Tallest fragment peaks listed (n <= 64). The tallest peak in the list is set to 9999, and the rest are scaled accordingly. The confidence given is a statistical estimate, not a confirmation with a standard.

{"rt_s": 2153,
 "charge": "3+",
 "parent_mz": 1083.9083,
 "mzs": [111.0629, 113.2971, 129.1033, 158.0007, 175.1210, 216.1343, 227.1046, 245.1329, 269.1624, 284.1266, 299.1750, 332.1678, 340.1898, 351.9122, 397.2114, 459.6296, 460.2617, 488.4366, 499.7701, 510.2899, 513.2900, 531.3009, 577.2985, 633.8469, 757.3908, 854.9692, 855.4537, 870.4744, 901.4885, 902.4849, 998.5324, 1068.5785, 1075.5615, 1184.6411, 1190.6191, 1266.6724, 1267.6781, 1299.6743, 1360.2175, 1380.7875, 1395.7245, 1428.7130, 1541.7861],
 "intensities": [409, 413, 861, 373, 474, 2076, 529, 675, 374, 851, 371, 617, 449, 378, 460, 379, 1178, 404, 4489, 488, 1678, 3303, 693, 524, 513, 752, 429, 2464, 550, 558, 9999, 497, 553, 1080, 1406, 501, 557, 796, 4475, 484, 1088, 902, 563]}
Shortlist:
1. MISKAPEIPADIITLDLEDSVPPAEKETAR 99%
PTMs: none
Molecular formula: C142H237N35O49S
Precursor error: +5.6 ppm
Matched intensity: 87%
Bond coverage: 15 of 29
From protein: Citrate lyase beta subunit-like (DEACI_2824, A0A8S0XZ75)
Protein positions: 17-46
Species: Acididesulfobacillus acetoxydans
Matched peaks: 175.1210 is y(1); 216.1343 is int(SK); 227.1046 is int(PE); 245.1329 is b(2); 284.1266 is int(PAD); 332.1678 is b(3); 340.1898 is int(PEI); 397.2114 is int(IPAD); 460.2617 is b(4); 499.7701 is y(9)^2; 513.2900 is b(5)-18; 531.3009 is b(5); 577.2985 is b(11)^2; 633.8469 is b(12)^2; 757.3908 is b(7); 854.9692 is b(16)^2; 870.4744 is b(8); 901.4885 is y(8); 902.4849 is b(17)-18^2; 998.5324 is y(9); 1184.6411 is y(11); 1190.6191 is y(22)^2; 1266.6724 is b(12); 1267.6781 is b(12) M+1; 1299.6743 is y(12); 1360.2175 is y(25)^2; 1395.7245 is y(26)^2; 1428.7130 is y(13); 1541.7861 is y(14)

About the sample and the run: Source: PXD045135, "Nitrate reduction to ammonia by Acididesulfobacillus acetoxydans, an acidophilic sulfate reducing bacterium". Derived from Acididesulfobacillus acetoxydans. Experimental condition: strain: DSM 29876; material: cells; medium: anoxic basal medium with glycerol and yeast extract; time: mid-exponential phase; treatment: nitrate as electron acceptor (20 mM nitrate). The digesting enzyme was trypsin. Fragmentation: HCD; instrument: Orbitrap Exploris 480.